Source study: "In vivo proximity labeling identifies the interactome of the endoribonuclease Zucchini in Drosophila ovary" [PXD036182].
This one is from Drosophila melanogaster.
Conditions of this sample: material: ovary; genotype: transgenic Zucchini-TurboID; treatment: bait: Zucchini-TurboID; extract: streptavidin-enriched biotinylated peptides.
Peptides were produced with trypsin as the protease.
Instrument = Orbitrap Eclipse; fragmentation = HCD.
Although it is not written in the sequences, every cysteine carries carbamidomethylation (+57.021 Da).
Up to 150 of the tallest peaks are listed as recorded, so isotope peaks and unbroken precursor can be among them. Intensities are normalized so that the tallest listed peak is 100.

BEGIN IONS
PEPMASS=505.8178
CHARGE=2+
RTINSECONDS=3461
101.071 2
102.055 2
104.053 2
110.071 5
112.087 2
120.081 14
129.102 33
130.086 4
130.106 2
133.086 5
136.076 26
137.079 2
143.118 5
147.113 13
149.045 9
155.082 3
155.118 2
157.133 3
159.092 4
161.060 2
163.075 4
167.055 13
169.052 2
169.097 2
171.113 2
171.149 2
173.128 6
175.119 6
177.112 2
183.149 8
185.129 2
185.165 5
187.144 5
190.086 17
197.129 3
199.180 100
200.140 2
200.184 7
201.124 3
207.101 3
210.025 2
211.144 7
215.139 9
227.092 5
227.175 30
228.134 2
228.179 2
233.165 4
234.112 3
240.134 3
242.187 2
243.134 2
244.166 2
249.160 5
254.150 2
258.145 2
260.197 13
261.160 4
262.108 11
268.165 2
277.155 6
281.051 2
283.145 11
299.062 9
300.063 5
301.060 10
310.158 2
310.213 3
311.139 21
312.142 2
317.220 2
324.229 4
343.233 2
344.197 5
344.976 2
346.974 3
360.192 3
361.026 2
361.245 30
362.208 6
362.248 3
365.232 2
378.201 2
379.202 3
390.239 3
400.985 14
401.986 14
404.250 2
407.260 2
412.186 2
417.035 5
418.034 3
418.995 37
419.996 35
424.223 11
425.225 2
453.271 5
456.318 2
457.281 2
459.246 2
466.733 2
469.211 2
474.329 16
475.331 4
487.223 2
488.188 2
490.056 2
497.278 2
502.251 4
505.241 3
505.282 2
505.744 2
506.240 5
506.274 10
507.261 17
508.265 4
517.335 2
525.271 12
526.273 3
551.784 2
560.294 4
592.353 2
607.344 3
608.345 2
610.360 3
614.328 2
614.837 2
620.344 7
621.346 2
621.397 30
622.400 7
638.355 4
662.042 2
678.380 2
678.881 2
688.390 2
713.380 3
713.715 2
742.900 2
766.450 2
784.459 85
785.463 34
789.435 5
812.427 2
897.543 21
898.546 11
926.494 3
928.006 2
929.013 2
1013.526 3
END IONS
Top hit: LLYFITLK
ID confidence: 99%
Runners-up: -
Monoisotopic mass: 1009.6212 Da; Precursor mass error: -0.2 ppm; Protein match: Lysophospholipid acyltransferase 5 (nes, Q9VVX5); Position in protein: 405-412; Precursor neutral mass: 1009.621 Da
Peak labels:
y1	147.113
y2	260.197
y3	361.245
y4	474.329
y5	621.397
y6	784.459
y7	897.543
b2	227.175
b3	390.239
y1-H2O	129.102
y1-NH3	130.086
y2-H2O	242.187
y3-H2O	343.233
y4-H2O	456.318
y6-H2O	766.450
a2	199.180
int(IT-CO)	187.144
int(IT-H2O)	197.129
int(IT)	215.139
int(FI-CO)	233.165
int(LY-CO)	249.160
int(FI)	261.160
int(LY)	277.155
int(YF-CO)	283.145
int(YF)	311.139
int(FIT-H2O)	344.197
int(FIT)	362.208
int(LYF)	424.223
int(YFIT)	525.271
immonium F	120.081
immonium Y	136.076
y1-H2O isotope	130.106
immonium Y isotope	137.079
a2 isotope	200.184
b2 isotope	228.179
int(YF) isotope	312.142
y3 isotope	362.248
int(LYF) isotope	425.225
y4 isotope	475.331
int(YFIT) isotope	526.273
y5 isotope	622.400
y6 isotope	785.463
y7 isotope	898.546